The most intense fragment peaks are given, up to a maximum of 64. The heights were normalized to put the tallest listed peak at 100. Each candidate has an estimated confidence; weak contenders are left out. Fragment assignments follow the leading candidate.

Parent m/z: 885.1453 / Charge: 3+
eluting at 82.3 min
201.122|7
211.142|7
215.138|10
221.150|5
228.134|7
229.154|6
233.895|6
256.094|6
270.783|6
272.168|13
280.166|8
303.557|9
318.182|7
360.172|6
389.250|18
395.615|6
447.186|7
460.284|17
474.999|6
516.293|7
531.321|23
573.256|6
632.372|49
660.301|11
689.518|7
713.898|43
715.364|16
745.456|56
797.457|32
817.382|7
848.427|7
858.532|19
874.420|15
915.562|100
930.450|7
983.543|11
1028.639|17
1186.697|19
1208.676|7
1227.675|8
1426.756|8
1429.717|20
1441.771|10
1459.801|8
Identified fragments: 389.250 y3+, 460.284 y4+, 531.321 y5+, 632.372 y6+, 745.456 y7+, 858.532 y8+, 915.562 y9+, 1028.639 y10+, 1186.697 y12+, 1459.801 y15+, 1441.771 y15-H2O+, 660.301 b7-NH3+, 817.382 b9-H2O+, 930.450 b10-H2O+, 215.138 int. LT, 228.134 int. NL
Call: SAAGYNLTGLFVGSEGTLGLITAATLR
Confidence: very likely
Could also be: none close
Modified residues: none
Calculated mass: 2652.4123 Da
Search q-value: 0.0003
Observed mass: 2652.414 Da
Order not shown by the fragments: S1-V12, G13-E15, G16-T17, T25-R27
Looks chimeric with: IDIPSFDWPIAPFPR, 2+, precursor 885.96. Ions: 272.168 y2+, 516.293 y4+, 797.457 y7+, 983.543 y8+, 1429.717 y12+

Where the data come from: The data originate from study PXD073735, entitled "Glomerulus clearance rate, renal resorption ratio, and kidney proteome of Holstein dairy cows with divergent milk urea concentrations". Source species: Bos taurus. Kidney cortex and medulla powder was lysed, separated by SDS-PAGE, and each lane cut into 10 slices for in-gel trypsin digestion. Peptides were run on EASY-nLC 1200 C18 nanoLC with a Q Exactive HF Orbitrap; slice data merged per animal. Experimental condition: strain: German Holstein; material: kidney cortex and medulla; medium: total mixed ration, 15% crude protein. enzyme=trypsin. Data acquired on Q Exactive HF.